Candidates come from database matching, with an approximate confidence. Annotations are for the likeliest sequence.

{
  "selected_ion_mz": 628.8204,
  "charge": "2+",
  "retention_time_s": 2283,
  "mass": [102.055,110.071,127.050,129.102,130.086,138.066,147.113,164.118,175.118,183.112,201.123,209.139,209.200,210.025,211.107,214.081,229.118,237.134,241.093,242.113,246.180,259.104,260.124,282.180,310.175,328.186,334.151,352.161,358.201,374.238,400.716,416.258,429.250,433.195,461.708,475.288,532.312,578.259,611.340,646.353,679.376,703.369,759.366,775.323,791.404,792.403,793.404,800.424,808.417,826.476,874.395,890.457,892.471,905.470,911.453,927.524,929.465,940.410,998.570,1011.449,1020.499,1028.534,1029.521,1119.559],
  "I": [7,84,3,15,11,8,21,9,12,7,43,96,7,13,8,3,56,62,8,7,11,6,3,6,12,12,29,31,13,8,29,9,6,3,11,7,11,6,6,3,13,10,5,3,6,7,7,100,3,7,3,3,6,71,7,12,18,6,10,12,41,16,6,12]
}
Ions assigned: 147.113: y1 | 246.180: y2 | 374.238: y4 | 475.288: y5 | 532.312: y6 | 679.376: y7 | 808.417: y8 | 905.470: y9 | 1020.499: y10 | 1119.559: y11 | 237.134: b2 | 352.161: b3 | 578.259: b5 | 940.410: b9 | 1011.449: b10 | 129.102: y1-18 | 130.086: y1-17 | 334.151: b3-18 | 433.195: b8-18^2 | 461.708: b9-18^2 | 209.139: a2 | 102.055: imm. E | 110.071: imm. H
Candidates:
1. HVDPEFGTGAVK (prob. 99%)
Formula: C56H85N15O18; Calculated monoisotopic mass: 1255.6197 Da; Precursor mass error: +5.2 ppm; Intensity explained: 53%; Bond coverage: 11 of 11; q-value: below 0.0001; Observed mass: 1255.626 Da

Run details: Origin (species): Amycolatopsis mediterranei S699. Conditions of this sample: material: cells. The proteins had been digested by trypsin. MS used: Q Exactive.